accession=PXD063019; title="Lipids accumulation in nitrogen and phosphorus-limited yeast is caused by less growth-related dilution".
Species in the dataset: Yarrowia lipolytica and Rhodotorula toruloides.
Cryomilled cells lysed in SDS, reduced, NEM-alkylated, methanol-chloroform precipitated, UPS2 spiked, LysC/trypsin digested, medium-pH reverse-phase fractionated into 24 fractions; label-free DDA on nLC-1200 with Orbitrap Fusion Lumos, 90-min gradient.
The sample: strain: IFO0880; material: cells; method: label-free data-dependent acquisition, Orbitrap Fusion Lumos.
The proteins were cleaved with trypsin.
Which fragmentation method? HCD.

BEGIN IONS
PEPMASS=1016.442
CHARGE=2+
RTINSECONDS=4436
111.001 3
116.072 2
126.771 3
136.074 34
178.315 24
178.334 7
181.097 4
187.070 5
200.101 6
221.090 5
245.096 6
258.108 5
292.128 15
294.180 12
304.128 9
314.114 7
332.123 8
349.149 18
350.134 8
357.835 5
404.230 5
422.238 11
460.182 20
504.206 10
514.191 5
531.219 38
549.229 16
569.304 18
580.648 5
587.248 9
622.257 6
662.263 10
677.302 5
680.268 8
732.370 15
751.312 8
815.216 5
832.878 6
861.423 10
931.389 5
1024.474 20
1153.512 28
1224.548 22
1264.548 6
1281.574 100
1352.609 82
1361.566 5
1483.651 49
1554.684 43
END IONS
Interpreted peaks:
  294.18 y2+
  422.24 y3+
  569.30 y4+
  732.37 y5+
  1024.47 y7+
  1153.51 y8+
  1224.55 y9+
  1281.57 y10+
  1352.61 y11+
  1483.65 y12+
  1554.68 y13+
  187.07 b2+
  350.13 b3+
  549.23 b5+
  680.27 b6+
  751.31 b7+
  404.23 y3-H2O+
  1264.55 y10-NH3+
  832.88 y14-H2O++
  332.12 b3-H2O+
  460.18 b4-H2O+
  531.22 b5-H2O+
  662.26 b6-H2O+
  200.10 internal QA
  221.09 internal GY
  258.11 internal GAE
  292.13 internal YQ
  349.15 internal GYQ
  136.07 imm(Y)
Best match: EGYQAMAGAEYEYFQFK
Confidence: firm
Modifications: none; Formula: C94H126N20O29S; Calculated mass: 2030.8720 Da; Cleavages seen: 13 of 16; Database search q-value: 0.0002; Protein match: BY PROTMAP: gi|472588501|gb|EMS25973.1| glutamine synthetase [Rhodosporidium toruloides NP11] gi|647396293|emb|CDR38329.1| RHTO0S03e08306g1_1 [Rhodosporidium toruloides] (FGENESH: predicted gene_1.524, A0A0K3C755); Protein positions: 134-150; Organism: Rhodotorula toruloides; Measured neutral mass: 2030.869 Da